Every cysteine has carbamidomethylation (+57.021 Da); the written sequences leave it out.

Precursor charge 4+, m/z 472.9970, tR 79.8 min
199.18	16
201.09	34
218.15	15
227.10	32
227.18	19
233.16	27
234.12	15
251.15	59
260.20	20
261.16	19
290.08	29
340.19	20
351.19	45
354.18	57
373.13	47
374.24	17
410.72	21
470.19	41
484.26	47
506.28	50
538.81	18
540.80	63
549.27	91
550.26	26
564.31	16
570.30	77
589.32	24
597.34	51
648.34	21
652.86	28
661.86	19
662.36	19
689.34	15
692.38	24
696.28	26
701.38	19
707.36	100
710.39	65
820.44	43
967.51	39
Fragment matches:
| m/z | ion |
|---|---|
| 199.18 | internal-LL-CO |
| 201.09 | b(2) |
| 218.15 | y(2) |
| 227.10 | internal-PE |
| 227.18 | internal-LL |
| 233.16 | internal-LF-CO |
| 251.15 | internal-IH |
| 261.16 | internal-LF |
| 340.19 | internal-PEL |
| 354.18 | y(7)^2 |
| 373.13 | b(4) |
| 374.24 | internal-LLF |
| 410.72 | y(8)^2 |
| 470.19 | b(5) |
| 484.26 | y(9)^2 |
| 506.28 | y(14)^3 |
| 540.80 | y(10)^2 |
| 570.30 | y(6) |
| 597.34 | y(11)^2 |
| 652.86 | y(12)-H2O^2 |
| 661.86 | y(12)^2 |
| 662.36 | y(12)^2 isotope |
| 689.34 | y(7)-H2O |
| 696.28 | b(7) |
| 707.36 | y(7) |
| 710.39 | y(13)^2 |
| 820.44 | y(8) |
| 967.51 | y(9) |
Possible peptides: {"AEDGPPELLFIHGGHTAK": "99%"}
Modifications: none
Theoretical neutral mass: 1887.9479 Da
Error: +5.8 ppm
Explained intensity: 75%
Observed mass: 1887.959 Da

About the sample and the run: organism=Homo sapiens. The sample: run type: fraction series; material: cell lysate tryptic digest; method: 2D SCX-RP UHPLC-MS/MS, long gradients; fraction: SCX 100 mM salt step. The peptide ions were fragmented by HCD.